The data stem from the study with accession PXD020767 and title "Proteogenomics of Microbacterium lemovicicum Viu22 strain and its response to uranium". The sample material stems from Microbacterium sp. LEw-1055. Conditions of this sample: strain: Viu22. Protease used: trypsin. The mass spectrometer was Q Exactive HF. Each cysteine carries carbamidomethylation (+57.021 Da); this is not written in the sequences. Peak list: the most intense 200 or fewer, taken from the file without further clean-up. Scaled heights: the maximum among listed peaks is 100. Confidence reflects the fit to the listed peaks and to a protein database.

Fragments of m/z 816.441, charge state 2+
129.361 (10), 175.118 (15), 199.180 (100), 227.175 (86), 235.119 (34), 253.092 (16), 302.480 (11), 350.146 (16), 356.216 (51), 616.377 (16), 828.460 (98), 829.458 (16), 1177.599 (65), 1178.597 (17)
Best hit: LIEVPHDPDTNIIR (90%)
Elemental formula: C72H118N20O23; Theoretical neutral mass: 1630.8679 Da; Intensity explained: 96%; Cleavages seen: 6 of 13; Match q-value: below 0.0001; Observed mass: 1630.867 Da
Peak annotations:
y1	175.12
a2	199.18
b2	227.18
PH internal	235.12
HD internal	253.09
PHD internal	350.15
b3	356.22
y5	616.38
y7	828.46
y7 isotope	829.46
y10	1177.60
y10 isotope	1178.60